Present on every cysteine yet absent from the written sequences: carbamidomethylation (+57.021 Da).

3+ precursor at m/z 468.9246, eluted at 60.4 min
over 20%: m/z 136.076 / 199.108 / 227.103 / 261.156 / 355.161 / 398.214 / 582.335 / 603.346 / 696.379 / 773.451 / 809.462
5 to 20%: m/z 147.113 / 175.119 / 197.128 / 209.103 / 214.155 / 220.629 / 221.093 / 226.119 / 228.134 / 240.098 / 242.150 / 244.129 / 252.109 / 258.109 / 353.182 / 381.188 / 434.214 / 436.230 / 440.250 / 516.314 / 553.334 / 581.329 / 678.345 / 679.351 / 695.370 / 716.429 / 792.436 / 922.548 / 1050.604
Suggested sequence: GAPEQILNLAHNK
Estimated confidence: confident
Competing matches: -
Mods: none | Elemental formula: C61H101N19O19 | Matched intensity: 77% | Bond coverage: 9 of 12 | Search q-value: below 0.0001 | Observed mass: 1403.752 Da
Annotated peaks:
ion	m/z
y1	147.11
PE-CO internal	199.11
AH internal	209.10
QI-CO internal	214.16
b3	226.12
PE internal	227.10
LN internal	228.13
EQ-H2O internal	240.10
QI internal	242.15
y2-NH3	244.13
HN internal	252.11
EQ internal	258.11
y2	261.16
b4	355.16
y3-NH3	381.19
y3	398.21
NLAH internal	436.23
PEQIL internal	581.33
y5	582.34
y6-NH3	679.35
PEQILN internal	695.37
y6	696.38
y7-NH3	792.44
y7	809.46
y8	922.55
y9	1050.60
Likely interfering peptide: YGLSIVER (2+, m/z 468.76): y1 175.12, b2 221.09, y4 516.31, y5 603.35, y6 716.43, y7 773.45

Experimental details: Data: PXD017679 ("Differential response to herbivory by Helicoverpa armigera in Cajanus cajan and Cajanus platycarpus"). Origin (species): Cajanus cajan. Recorded for this sample: material: leaf. Enzyme used for proteolysis: trypsin. These spectra were measured on Q Exactive HF.